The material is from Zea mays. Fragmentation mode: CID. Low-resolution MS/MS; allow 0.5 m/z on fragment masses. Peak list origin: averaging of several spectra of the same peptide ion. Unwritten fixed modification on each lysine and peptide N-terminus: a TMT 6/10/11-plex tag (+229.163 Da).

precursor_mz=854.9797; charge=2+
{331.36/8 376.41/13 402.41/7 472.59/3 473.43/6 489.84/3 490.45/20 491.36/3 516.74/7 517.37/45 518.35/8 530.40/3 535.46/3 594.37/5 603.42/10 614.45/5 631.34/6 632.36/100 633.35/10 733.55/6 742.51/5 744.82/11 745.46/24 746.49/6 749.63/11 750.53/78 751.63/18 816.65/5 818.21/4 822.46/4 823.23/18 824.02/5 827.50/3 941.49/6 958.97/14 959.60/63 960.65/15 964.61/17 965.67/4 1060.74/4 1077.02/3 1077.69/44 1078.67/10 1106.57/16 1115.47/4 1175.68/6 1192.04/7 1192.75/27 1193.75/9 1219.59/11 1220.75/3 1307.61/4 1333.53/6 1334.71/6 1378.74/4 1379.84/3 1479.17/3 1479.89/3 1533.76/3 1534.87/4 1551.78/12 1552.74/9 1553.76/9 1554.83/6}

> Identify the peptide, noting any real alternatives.
TADDIVDFINK
Confidence: almost certain, 99%

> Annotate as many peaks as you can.
b4	632.36
y4	750.53
b7	959.60
b3	517.37
y7	1077.69
y8	1192.75
b5	745.46
y2	490.45
y4+i	751.63
y6	964.61
b8	1106.57
b7+i	960.65
y1	376.41
b9	1219.59
b4+i	633.35
y3	603.42
y7+i	1078.67
y8+i	1193.75
b1	331.36
b3+i	518.35
b2	402.41
b5+i	746.49
y2-17	473.43
b7-18	941.49
y4-17	733.55
y8-17	1175.68
b4-18	614.45
y6+i	965.67
y9	1307.61
y7-17	1060.74
y10	1378.74
b6-17	827.50
b9+i	1220.75
y10+i	1379.84
y7-18^2	530.40
y2+i	491.36